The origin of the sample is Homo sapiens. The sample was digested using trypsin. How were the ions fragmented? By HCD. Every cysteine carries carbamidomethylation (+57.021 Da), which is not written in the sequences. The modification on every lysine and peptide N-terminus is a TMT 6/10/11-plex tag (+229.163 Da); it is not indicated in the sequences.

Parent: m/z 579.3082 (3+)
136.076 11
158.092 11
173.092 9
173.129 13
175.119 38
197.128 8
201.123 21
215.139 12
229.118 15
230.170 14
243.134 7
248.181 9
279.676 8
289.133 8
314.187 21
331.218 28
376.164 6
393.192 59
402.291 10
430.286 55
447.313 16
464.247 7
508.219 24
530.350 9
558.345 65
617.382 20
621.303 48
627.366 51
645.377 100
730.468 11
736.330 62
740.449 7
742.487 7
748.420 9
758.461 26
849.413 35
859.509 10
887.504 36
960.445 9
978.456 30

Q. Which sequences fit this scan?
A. TVQSLEIDLDSMR
Chance of being right: 99%

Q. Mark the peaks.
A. 158.092 y1-NH3 | 173.129 SL-CO internal | 175.119 y1 | 201.123 SL internal | 215.139 LE-CO internal | 229.118 ID internal | 230.170 cleaved tag | 243.134 LE internal | 289.133 y2-NH3 | 331.218 b1 | 376.164 y3-NH3 | 393.192 y3 | 402.291 a2 | 430.286 b2 | 508.219 y4 | 530.350 a3 | 558.345 b3 | 617.382 a4 | 621.303 y5 | 627.366 b4-H2O | 645.377 b4 | 730.468 a5 | 736.330 y6 | 740.449 b5-H2O | 758.461 b5 | 849.413 y7 | 859.509 a6 | 887.504 b6 | 960.445 y8-H2O | 978.456 y8

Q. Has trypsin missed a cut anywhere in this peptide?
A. Count: 0.

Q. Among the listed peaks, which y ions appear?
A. y1, y3, y4, y5, y6, y7 and y8.